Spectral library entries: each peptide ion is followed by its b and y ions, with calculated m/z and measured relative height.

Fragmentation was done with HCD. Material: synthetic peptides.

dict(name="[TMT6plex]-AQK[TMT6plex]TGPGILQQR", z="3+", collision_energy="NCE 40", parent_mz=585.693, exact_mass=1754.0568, Mz=np.array([175.119, 301.207, 303.178, 393.766, 429.266, 431.236, 444.289, 472.800, 521.326, 544.320, 549.837, 606.379, 657.404, 662.921, 663.906, 714.426, 726.951, 727.936, 790.980, 811.478, 868.500, 969.548]), intensity=np.array([74, 26, 10, 9, 18, 8, 14, 36, 4, 16, 100, 57, 5, 26, 16, 12, 13, 17, 17, 22, 34, 29]), ann=["y1", "b1", "y2", "b3^2", "b2", "y3", "b4^2", "b5^2", "b6^2", "y4", "b7^2", "b8^2", "y5", "b9^2", "y10^2", "y6", "b10^2", "y11^2", "b11^2", "y7", "y8", "y9"])

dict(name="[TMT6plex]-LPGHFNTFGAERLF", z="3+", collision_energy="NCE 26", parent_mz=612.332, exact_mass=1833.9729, Mz=np.array([166.086, 279.170, 317.697, 343.254, 391.232, 435.271, 448.253, 497.328, 498.777, 564.314, 572.311, 600.822, 634.387, 636.340, 669.833, 692.373, 700.862, 746.870, 778.912, 781.456, 835.454, 839.441, 940.489, 1054.532, 1201.600]), intensity=np.array([3, 1, 100, 9, 55, 5, 79, 21, 57, 11, 18, 13, 42, 8, 3, 59, 2, 6, 1, 4, 2, 39, 22, 24, 8]), ann=["y1", "y2", "b4^2", "b1", "b5^2", "y3", "b6^2", "b3", "b7^2", "y4", "b8^2", "b9^2", "b4", "b10^2", "y11^2", "y6", "b11^2", "y13^2", "b12^2", "b5", "b13^2", "y7", "y8", "y9", "y10"])

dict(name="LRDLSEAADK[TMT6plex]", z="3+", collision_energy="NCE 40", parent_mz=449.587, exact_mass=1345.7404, Mz=np.array([270.192, 376.276, 385.219, 491.303, 498.303, 562.340, 585.336, 633.377, 714.378, 785.415]), intensity=np.array([4, 100, 24, 84, 12, 38, 21, 6, 55, 14]), ann=["b2", "y1", "b3", "y2", "b4", "y3", "b5", "y4", "b6", "b7"])

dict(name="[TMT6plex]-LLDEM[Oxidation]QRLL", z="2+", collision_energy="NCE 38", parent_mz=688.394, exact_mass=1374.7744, Mz=np.array([132.102, 245.186, 343.254, 401.287, 456.338, 517.271, 529.346, 566.305, 571.365, 622.847, 676.381, 700.408, 805.424, 847.443, 920.451, 975.502, 1033.535]), intensity=np.array([3, 9, 51, 7, 26, 6, 14, 16, 100, 5, 3, 46, 9, 6, 3, 1, 5]), ann=["y1", "y2", "b1", "y3", "b2", "y8^2", "y4", "b7^2", "b3", "b8^2", "y5", "b4", "y6", "b5", "y7", "b6", "y8"])

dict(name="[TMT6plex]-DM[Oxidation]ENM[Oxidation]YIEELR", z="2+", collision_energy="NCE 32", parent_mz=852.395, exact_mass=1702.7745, Mz=np.array([175.119, 288.203, 345.197, 417.246, 492.233, 546.288, 621.275, 659.372, 735.318, 822.436, 882.353, 969.471, 1045.417, 1083.514, 1158.501, 1287.543, 1359.592, 1416.586, 1529.670]), intensity=np.array([53, 100, 50, 32, 5, 9, 8, 9, 7, 14, 10, 2, 9, 6, 5, 5, 3, 7, 2]), ann=["y1", "y2", "b1", "y3", "b2", "y4", "b3", "y5", "b4", "y6", "b5", "y7", "b6", "y8", "b7", "b8", "y10", "b9", "b10"])

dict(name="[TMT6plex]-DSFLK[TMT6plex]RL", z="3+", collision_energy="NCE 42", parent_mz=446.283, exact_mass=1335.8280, Mz=np.array([132.102, 288.203, 323.234, 345.197, 379.776, 432.229, 453.310, 496.826, 525.323, 579.298, 645.461, 692.382]), intensity=np.array([6, 8, 4, 60, 3, 100, 5, 38, 41, 79, 1, 23]), ann=["y1", "y2", "y3^2", "b1", "y4^2", "b2", "y5^2", "y6^2", "b5^2", "b3", "y3", "b4"])

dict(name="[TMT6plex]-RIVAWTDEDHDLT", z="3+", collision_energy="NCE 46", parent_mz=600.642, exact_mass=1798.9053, Mz=np.array([120.066, 193.639, 233.150, 250.181, 299.716, 335.234, 386.271, 428.274, 478.798, 499.355, 536.311, 598.424, 600.832, 658.346, 669.461, 855.540, 956.588, 1071.615, 1315.684]), intensity=np.array([4, 9, 2, 3, 7, 12, 12, 14, 10, 3, 100, 5, 17, 69, 10, 6, 1, 5, 1]), ann=["y1", "b1^2", "y2", "b2^2", "b3^2", "b4^2", "b1", "b5^2", "b6^2", "b2", "b7^2", "b3", "b8^2", "b9^2", "b4", "b5", "b6", "b7", "b9"])

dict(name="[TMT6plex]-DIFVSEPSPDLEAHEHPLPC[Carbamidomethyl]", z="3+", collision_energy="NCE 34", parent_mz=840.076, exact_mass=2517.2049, Mz=np.array([179.048, 276.101, 345.197, 389.185, 458.281, 486.238, 605.350, 623.297, 704.418, 707.825, 791.450, 799.867, 883.944, 889.398, 920.493, 948.465, 960.436, 1016.994, 1065.521, 1089.478, 1104.578, 1122.063, 1316.657, 1414.642, 1598.727, 1629.821]), intensity=np.array([26, 100, 14, 2, 17, 2, 32, 2, 22, 1, 15, 1, 4, 2, 29, 9, 2, 7, 3, 1, 6, 2, 3, 3, 1, 2]), ann=["y1", "y2", "b1", "y3", "b2", "y4", "b3", "y5", "b4", "y12^2", "b5", "y14^2", "b14^2", "y7", "b6", "b15^2", "y8", "b16^2", "b17^2", "y9", "b8", "b18^2", "b10", "y12", "y14", "b13"])

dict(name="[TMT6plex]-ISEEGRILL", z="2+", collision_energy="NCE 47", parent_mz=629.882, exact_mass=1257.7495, Mz=np.array([132.102, 245.186, 343.254, 358.270, 430.286, 451.251, 507.793, 514.371, 559.329, 564.335, 571.393, 688.371, 700.435, 745.393, 829.478, 916.510]), intensity=np.array([12, 30, 100, 1, 57, 71, 8, 8, 98, 3, 58, 67, 20, 46, 12, 32]), ann=["y1", "y2", "b1", "y3", "b2", "b6^2", "b7^2", "y4", "b3", "b8^2", "y5", "b4", "y6", "b5", "y7", "y8"])

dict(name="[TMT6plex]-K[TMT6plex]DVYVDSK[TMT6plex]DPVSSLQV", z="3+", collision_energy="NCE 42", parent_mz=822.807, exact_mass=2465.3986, Mz=np.array([118.086, 246.145, 294.218, 351.731, 401.265, 482.797, 532.331, 587.428, 589.845, 633.361, 702.455, 801.523, 811.990, 869.503, 918.030, 964.587, 967.564, 1063.655, 1178.682, 1265.714]), intensity=np.array([6, 6, 3, 100, 23, 23, 12, 9, 26, 3, 26, 8, 4, 31, 3, 8, 3, 4, 13, 2]), ann=["y1", "y2", "b1^2", "b2^2", "b3^2", "b4^2", "b5^2", "b1", "b6^2", "b7^2", "b2", "b3", "b8^2", "b9^2", "b10^2", "b4", "b11^2", "b5", "b6", "b7"])

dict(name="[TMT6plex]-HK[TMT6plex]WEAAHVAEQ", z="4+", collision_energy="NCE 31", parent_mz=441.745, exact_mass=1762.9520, Mz=np.array([147.076, 184.118, 304.194, 347.208, 362.747, 367.229, 370.887, 394.566, 440.252, 455.787, 473.275, 496.954, 520.308, 539.968, 555.827, 591.345, 659.875, 709.409, 1181.683]), intensity=np.array([6, 3, 5, 6, 18, 2, 6, 5, 69, 6, 17, 23, 7, 19, 17, 100, 44, 2, 1]), ann=["y1", "b1^2", "b3^3", "b4^3", "b2^2", "b1", "b5^3", "b6^3", "b7^3", "b3^2", "b8^3", "b9^3", "b4^2", "b10^3", "b5^2", "b6^2", "b7^2", "b8^2", "b6"])